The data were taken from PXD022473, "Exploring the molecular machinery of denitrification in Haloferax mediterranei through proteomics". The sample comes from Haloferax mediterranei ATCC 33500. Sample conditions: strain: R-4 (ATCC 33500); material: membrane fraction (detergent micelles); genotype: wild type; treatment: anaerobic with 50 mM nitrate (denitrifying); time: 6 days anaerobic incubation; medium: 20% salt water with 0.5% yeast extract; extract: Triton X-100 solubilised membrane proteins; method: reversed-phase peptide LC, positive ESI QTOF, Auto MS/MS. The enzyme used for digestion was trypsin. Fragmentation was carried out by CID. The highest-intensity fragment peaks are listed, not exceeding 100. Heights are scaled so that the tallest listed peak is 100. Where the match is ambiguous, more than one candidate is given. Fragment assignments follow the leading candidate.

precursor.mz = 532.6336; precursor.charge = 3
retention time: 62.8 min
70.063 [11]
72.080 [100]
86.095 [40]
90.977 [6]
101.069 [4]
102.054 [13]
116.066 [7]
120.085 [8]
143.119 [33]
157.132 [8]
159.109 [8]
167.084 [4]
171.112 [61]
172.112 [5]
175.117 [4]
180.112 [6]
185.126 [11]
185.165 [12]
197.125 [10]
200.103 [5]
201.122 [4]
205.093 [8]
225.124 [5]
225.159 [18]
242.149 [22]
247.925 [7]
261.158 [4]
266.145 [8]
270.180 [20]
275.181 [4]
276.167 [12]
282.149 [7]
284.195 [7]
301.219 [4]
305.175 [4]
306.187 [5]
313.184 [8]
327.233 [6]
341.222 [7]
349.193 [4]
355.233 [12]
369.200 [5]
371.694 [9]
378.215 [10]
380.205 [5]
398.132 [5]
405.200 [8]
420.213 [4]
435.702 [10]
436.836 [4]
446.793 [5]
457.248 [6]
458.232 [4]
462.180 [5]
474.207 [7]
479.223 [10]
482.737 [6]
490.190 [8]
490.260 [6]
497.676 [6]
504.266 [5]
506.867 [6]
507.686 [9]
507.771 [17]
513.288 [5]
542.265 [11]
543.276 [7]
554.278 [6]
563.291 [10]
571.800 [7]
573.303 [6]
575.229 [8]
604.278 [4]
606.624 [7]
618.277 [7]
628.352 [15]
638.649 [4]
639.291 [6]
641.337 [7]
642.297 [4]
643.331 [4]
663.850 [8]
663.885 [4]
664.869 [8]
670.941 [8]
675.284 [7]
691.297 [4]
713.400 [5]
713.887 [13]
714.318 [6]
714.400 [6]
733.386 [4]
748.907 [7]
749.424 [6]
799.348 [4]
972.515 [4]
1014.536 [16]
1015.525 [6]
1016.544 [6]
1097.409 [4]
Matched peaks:
- 175.117: y1
- 276.167: y2
- 542.265: y4
- 641.337: y5
- 1014.536: y8
- 507.771: y8²⁺
- 571.800: y9²⁺
- 628.352: y10²⁺
- 663.850: y11²⁺
- 713.400: y12²⁺
- 748.907: y13²⁺
- 171.112: b2
- 270.180: b3
- 341.222: b4
- 369.200: y6-NH3²⁺
- 563.291: y9-NH3²⁺
- 143.119: a2
- 242.149: int(LQ)
- 284.195: int(VAL)
- 355.233: int(AVAL)
- 70.063: imm. P
- 72.080: imm. V
- 86.095: imm. L/I
- 101.069: imm. Q
- 102.054: imm. E
Shortlist: {"VAVALQPYLVHETR": "99%"}
PTMs: none; Formula: C73H118N20O20; Calculated monoisotopic mass: 1594.8831 Da; Error: -2.6 ppm; Explained intensity: 48%; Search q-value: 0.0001; From protein: HEAT repeat containing protein (HFX_4074, I3R958); Protein's organism: Haloferax mediterranei; Neutral mass: 1594.879 Da; Order taken from the database: P7-L9, H11-E12